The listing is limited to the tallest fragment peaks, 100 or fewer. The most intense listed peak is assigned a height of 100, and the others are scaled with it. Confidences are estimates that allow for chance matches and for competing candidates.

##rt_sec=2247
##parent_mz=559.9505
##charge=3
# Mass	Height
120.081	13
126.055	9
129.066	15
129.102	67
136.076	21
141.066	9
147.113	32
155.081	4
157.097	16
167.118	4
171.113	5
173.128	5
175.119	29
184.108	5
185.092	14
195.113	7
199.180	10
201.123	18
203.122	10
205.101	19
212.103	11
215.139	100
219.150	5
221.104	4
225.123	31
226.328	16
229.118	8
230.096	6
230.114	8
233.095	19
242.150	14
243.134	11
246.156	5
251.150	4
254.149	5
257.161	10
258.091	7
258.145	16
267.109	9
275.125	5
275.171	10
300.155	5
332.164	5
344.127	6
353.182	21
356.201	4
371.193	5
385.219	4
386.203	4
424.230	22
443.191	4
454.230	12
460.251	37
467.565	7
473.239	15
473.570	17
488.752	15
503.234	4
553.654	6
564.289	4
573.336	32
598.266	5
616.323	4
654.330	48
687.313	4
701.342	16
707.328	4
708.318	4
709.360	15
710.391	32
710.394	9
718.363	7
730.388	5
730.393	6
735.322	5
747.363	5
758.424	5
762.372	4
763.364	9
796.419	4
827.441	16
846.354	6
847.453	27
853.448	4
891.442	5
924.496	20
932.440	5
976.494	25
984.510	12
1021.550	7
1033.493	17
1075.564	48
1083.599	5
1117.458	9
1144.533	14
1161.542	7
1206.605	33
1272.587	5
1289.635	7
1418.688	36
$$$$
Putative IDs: {"ELQTMVEHHLGQQK": "99%"}
Modified residues: none; Molecular formula: C71H116N22O23S; Theoretical neutral mass: 1676.8304 Da; Error: -0.5 ppm; Backbone bonds with an ion: 11 of 13; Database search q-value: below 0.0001; Protein match: Protein phosphatase 1 regulatory subunit 1A (Ppp1r1a, P19103); Location: 83-96; Taxon: Rattus norvegicus; Neutral mass: 1676.830 Da
Assigned peaks:
129.102  y1-18
147.113  y1
171.113  internal-LG
201.123  internal-VE-28
205.101  internal-TM-28
212.103  internal-QT-18
215.139  a2
225.123  b2-18
229.118  internal-VE
230.114  internal-QT
233.095  internal-TM
242.150  internal-LQ
243.134  b2
251.150  internal-HL
257.161  y2-18
258.145  y2-17
267.109  internal-EH
275.125  internal-HH
275.171  y2
332.164  internal-TMV
353.182  b3-18
371.193  b3
385.219  y3-18
386.203  y3-17
424.230  y7^2+
454.230  b4-18
460.251  y4
488.752  y8^2+
503.234  internal-VEHH
573.336  y5
654.330  y11^2+
709.360  y12-18^2+
710.394  y6
718.363  y12^2+
847.453  y7
976.494  y8
1075.564  y9
1206.605  y10
1289.635  y11-18
1418.688  y12-17

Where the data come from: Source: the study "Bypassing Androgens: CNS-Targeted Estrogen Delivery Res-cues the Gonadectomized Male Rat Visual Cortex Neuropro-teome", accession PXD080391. The analysed material came from Rattus norvegicus. The sample: strain: Brown Norway; material: visual cortex; treatment: orchiectomy. The protease here was trypsin. Recorded on Orbitrap Exploris 480.